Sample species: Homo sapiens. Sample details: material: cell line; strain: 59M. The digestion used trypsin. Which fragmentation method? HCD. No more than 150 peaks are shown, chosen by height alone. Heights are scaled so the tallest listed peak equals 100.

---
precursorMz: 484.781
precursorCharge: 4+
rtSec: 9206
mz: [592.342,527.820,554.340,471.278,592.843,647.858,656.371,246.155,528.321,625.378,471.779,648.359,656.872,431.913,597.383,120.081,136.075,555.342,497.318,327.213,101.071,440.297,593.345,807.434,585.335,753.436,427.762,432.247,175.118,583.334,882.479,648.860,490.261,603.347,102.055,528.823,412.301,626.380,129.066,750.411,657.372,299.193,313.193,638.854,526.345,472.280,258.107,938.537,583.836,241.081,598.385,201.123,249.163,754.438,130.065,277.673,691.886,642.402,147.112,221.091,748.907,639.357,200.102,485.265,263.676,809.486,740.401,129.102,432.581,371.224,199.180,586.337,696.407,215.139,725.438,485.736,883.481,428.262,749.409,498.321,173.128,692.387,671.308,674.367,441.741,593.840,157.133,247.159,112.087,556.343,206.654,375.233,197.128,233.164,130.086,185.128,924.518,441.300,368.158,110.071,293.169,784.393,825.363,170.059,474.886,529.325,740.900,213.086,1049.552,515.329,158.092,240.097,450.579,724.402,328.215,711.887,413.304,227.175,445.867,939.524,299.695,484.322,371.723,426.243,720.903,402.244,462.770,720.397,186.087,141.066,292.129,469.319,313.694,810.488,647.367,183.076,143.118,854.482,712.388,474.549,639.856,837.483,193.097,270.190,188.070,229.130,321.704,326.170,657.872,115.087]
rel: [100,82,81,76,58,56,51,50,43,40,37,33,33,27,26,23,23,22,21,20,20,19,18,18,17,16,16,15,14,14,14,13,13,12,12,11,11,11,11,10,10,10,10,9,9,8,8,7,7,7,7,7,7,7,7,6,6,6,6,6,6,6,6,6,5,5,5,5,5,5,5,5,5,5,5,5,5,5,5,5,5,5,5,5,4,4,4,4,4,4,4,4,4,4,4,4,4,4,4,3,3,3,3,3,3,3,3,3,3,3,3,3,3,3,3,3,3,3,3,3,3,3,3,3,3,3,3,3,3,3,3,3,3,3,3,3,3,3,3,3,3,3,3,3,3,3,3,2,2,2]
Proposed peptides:
1. RLGIGGAQELSLRPLEAR (high)
Mods: none
Formula: C83H146N28O25
Monoisotopic mass: 1935.1014 Da
Matched intensity: 77%
Species: Homo sapiens
Observed mass: 1935.095 Da
Order not fixed by the main ion series: R1-L2, P14-E16
Fragment assignments:
101.071  imm. Q
102.055  imm. E
112.087  imm. R-17
129.066  int. GA
158.092  y1-17
173.128  int. LS-28
175.118  y1
186.087  int. GGA
200.102  int. AQ
201.123  int. LS
229.130  y2-17
240.097  int. QE-18
246.155  y2
247.159  y2+i
249.163  b5(2+)
258.107  int. QE
270.190  b2
277.673  b6(2+)
293.169  y5(2+)
313.193  b7(2+)
313.694  b7(2+)+i
327.213  b3
328.215  b3+i
371.224  y6(2+)
371.723  y6(2+)+i
412.301  a4
413.304  a4+i
427.762  y7(2+)
428.262  y7(2+)+i
440.297  b4
441.300  b4+i
441.741  b9(2+)
462.770  y8-17(2+)
469.319  a5
471.278  y8(2+)
471.779  y8(2+)+i
472.280  y8(2+)+2i
497.318  b5
498.321  b5+i
526.345  a6
527.820  y9(2+)
528.321  y9(2+)+i
528.823  y9(2+)+2i
529.325  y9(2+)+3i
554.340  b6
555.342  b6+i
556.343  b6+2i
583.334  y10-18(2+)
583.836  y10-18(2+)+i
585.335  y5
586.337  y5+i
592.342  y10(2+)
592.843  y10(2+)+i
593.345  y10(2+)+2i
597.383  a7
598.385  a7+i
625.378  b7
626.380  b7+i
647.367  y11-18(2+)
647.858  y11-17(2+)
648.359  y11-17(2+)+i
648.860  y11-17(2+)+2i
656.371  y11(2+)
656.872  y11(2+)+i
657.372  y11(2+)+2i
657.872  y11(2+)+3i
691.886  y12(2+)
692.387  y12(2+)+i
711.887  y13-17(2+)
712.388  y13-17(2+)+i
720.397  y13(2+)
720.903  y13(2+)+i
724.402  y6-17
725.438  a8
740.401  y14-17(2+)
740.900  y14-17(2+)+i
748.907  y14(2+)
749.409  y14(2+)+i
753.436  b8
754.438  b8+i
837.483  y7-17
854.482  a9
882.479  b9
883.481  b9+i
924.518  y8-17